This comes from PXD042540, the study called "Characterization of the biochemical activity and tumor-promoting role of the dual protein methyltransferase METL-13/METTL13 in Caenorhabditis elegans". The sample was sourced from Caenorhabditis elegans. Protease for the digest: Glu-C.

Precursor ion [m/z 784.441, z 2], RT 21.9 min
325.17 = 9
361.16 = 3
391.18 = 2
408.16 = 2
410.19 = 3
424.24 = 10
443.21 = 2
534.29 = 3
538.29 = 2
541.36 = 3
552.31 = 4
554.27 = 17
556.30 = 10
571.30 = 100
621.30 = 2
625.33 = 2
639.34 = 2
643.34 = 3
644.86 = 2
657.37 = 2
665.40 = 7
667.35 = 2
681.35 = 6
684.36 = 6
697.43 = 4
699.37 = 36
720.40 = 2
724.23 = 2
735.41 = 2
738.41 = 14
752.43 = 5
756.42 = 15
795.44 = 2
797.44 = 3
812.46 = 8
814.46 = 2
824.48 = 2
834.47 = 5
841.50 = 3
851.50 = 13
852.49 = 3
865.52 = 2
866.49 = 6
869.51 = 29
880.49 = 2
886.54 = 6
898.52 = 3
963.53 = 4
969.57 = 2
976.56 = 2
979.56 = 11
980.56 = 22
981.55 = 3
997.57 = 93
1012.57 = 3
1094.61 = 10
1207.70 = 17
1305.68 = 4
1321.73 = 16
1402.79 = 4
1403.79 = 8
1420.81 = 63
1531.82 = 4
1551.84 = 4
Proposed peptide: VTINQSLLQPLNVE, probability 99%
Formula: C69H118N18O23
Calculated mass: 1566.8617 Da
Matched intensity: 80%
Bonds covered: 9 of 13
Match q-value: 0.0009
Protein's organism: Homo sapiens
Stretches of unproven order: V1-Q5
Peaks accounted for: 571.30 (y5) | 699.37 (y6) | 812.46 (y7) | 1012.57 (y9) | 556.30 (b5) | 643.34 (b6) | 756.42 (b7) | 869.51 (b8) | 997.57 (b9) | 1094.61 (b10) | 1207.70 (b11) | 1321.73 (b12) | 1420.81 (b13) | 554.27 (y5-NH3) | 681.35 (y6-H2O) | 795.44 (y7-NH3) | 538.29 (b5-H2O) | 625.33 (b6-H2O) | 738.41 (b7-H2O) | 851.50 (b8-H2O) | 852.49 (b8-NH3) | 979.56 (b9-H2O) | 980.56 (b9-NH3) | 1402.79 (b13-H2O) | 1403.79 (b13-NH3) | 969.57 (a9)